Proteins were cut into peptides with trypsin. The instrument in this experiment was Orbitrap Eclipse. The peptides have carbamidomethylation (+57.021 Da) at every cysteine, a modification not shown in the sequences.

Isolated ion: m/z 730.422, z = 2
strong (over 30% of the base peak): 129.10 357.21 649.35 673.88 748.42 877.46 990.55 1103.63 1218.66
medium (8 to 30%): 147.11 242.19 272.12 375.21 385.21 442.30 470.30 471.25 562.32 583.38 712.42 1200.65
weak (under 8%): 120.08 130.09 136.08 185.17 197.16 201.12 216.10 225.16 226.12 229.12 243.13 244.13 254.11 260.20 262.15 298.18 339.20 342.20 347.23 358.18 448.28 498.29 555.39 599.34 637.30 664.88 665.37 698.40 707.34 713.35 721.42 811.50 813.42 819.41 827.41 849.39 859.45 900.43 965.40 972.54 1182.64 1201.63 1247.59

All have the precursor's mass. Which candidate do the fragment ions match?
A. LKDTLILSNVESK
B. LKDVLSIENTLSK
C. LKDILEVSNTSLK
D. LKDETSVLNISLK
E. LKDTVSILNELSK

LKDILEVSNTSLK (C).

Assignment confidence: 0.99
Explained peaks:
147.11,y1
260.20,y2
347.23,y3
448.28,y4
562.32,y5
649.35,y6
748.42,y7
877.46,y8
990.55,y9
1103.63,y10
1218.66,y11
673.88,y12²⁺
242.19,b2
357.21,b3
470.30,b4
583.38,b5
712.42,b6
811.50,b7
1200.65,b11
129.10,y1-H2O
130.09,y1-NH3
859.45,y8-H2O
972.54,y9-H2O
1201.63,y11-NH3
664.88,y12-H2O²⁺
665.37,y12-NH3²⁺
225.16,b2-NH3
339.20,b3-H2O
1182.64,b11-H2O
442.30,a4
555.39,a5
721.42,precursor-H2O²⁺
201.12,int. SL
216.10,int. NT
229.12,int. DI
243.13,int. LE
244.13,int. KD
342.20,int. DIL
471.25,int. DILE